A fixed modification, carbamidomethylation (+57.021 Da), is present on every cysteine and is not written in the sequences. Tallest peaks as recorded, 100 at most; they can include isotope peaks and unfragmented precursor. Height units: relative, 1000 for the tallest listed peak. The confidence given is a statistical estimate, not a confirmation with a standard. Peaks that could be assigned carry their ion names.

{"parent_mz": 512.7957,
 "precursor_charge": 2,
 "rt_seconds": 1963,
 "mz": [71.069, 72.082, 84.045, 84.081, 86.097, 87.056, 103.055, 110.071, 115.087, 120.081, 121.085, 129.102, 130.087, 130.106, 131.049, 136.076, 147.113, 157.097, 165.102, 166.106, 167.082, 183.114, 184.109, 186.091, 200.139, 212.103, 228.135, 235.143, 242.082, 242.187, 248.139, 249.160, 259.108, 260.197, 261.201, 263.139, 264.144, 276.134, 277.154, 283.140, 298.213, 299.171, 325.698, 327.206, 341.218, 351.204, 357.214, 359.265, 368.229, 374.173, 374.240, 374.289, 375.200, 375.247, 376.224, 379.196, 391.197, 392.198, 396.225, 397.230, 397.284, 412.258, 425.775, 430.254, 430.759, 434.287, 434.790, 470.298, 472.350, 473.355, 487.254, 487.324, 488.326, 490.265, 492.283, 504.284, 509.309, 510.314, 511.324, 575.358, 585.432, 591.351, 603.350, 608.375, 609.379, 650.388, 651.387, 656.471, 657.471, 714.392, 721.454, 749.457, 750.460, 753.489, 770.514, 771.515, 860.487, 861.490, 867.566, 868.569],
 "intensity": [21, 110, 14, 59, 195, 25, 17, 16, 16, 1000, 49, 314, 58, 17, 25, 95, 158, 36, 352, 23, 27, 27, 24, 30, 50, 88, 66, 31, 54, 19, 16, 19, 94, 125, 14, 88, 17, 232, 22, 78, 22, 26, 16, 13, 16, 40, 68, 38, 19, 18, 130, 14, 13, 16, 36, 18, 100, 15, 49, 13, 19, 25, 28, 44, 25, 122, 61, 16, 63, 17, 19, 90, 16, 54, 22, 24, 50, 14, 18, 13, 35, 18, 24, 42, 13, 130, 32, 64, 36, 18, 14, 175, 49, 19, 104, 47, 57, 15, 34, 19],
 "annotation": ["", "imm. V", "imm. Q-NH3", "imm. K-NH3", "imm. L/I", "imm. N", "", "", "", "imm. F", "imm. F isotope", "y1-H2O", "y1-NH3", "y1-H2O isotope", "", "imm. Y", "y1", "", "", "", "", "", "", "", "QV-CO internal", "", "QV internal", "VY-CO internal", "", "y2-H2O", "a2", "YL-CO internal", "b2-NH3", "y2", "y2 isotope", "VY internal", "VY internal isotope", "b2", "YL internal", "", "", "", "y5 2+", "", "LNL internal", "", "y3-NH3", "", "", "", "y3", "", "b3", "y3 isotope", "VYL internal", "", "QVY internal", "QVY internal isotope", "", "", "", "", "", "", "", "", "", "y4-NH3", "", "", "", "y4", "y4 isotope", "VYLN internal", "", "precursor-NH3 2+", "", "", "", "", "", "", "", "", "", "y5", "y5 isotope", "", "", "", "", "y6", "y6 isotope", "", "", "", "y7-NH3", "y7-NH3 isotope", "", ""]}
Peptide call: FQVYLNLK - firm, 99%
Mods: none; Chemical formula: C50H77N11O12; Error: +1.5 ppm; Intensity explained: 65%; Source protein: Uncharacterized protein (M513_06715, A0A085NKC8); Measured neutral mass: 1023.577 Da; Order not shown by the fragments: F1-Q2
Likely interfering peptide: GVPNAILVLK/2 at m/z 512.33, with 157.097: b2; 359.265: y3; 472.350: y4; 585.432: y5; 656.471: y6; 770.514: y7; 867.566: y8

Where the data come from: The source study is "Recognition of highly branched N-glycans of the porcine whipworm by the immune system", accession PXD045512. Origin (species): Trichuris suis. Digestion protease: trypsin. Instrument | Q Exactive.